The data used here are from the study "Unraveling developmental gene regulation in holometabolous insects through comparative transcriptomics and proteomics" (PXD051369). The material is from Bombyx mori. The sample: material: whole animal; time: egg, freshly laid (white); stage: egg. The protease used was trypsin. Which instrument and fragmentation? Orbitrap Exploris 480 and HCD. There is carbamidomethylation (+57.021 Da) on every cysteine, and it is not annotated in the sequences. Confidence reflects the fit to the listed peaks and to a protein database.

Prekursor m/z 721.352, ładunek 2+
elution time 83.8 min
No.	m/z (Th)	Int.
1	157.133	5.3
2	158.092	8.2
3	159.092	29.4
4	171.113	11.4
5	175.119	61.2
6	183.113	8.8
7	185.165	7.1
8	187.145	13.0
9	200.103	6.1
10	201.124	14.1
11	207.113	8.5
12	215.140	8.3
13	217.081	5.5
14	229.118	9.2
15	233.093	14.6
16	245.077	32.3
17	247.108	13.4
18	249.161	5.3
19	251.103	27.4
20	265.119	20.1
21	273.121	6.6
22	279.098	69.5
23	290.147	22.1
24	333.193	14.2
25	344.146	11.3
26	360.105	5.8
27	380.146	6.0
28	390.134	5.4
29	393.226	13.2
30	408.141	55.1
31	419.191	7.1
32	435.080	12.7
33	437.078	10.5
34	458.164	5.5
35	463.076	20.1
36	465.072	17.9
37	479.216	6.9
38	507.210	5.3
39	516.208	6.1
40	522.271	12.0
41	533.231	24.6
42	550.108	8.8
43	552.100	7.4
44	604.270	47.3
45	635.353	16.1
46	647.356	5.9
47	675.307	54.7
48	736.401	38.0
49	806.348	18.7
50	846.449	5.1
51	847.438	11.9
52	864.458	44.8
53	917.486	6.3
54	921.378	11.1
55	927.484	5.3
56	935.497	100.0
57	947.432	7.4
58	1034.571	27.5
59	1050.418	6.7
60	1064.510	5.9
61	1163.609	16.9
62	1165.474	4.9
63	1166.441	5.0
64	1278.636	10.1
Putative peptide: YDEVAQTLEFAR
Confidence: 0.99
Runners-up: none
PTMs: none
Monoisotopic mass: 1440.6885 Da
Share of listed intensity explained: 59%
Cleavages seen: 10 of 11
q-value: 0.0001
Taxon: Bombyx mori
Precursor neutral mass: 1440.689 Da
Marked peaks:
  158.09 y1-NH3
  171.11 internal VA
  175.12 y1
  187.15 internal TL-CO
  200.10 internal AQ
  201.12 internal EV-CO
  215.14 internal TL
  217.08 internal DE-CO
  229.12 internal EV
  245.08 internal DE
  251.10 a2
  279.10 b2
  344.15 internal DEV
  380.15 a3
  390.13 b3-H2O
  393.23 y3
  408.14 b3
  479.22 a4
  507.21 b4
  522.27 y4
  635.35 y5
  736.40 y6
  846.45 y7-H2O
  847.44 y7-NH3
  864.46 y7
  917.49 y8-H2O
  935.50 y8
  1034.57 y9
  1163.61 y10
  1278.64 y11